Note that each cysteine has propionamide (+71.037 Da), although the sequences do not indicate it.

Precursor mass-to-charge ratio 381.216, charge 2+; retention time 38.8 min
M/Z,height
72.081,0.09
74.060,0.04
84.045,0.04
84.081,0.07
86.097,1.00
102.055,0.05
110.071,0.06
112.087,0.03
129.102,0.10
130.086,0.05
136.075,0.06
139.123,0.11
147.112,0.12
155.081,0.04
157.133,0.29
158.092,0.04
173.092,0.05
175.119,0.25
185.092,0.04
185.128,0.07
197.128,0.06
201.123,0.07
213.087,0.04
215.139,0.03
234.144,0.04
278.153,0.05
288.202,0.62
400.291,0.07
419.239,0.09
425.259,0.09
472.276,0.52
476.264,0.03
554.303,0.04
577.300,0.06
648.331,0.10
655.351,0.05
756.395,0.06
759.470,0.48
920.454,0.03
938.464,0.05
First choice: IAN(deam)AIMK (tentative)
Observed mass: 760.417 Da
Identified fragments: 84.081 imm K-NH3, 86.097 imm L/I, 129.102 y1-H2O, 130.086 y1-NH3, 147.112 y1, 157.133 a2, 185.128 b2, 278.153 y2, 577.300 y5, 648.331 y6

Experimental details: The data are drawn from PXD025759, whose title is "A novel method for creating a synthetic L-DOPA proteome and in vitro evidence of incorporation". The sample was taken from Homo sapiens. Recorded for this sample: strain: SH-SY5Y; material: cell lysate tryptic digest (pooled, untreated cells); treatment: none (unconverted control digest); dose: none. Proteolytic enzyme: trypsin. The mass spectrometer used for acquisition was Q Exactive.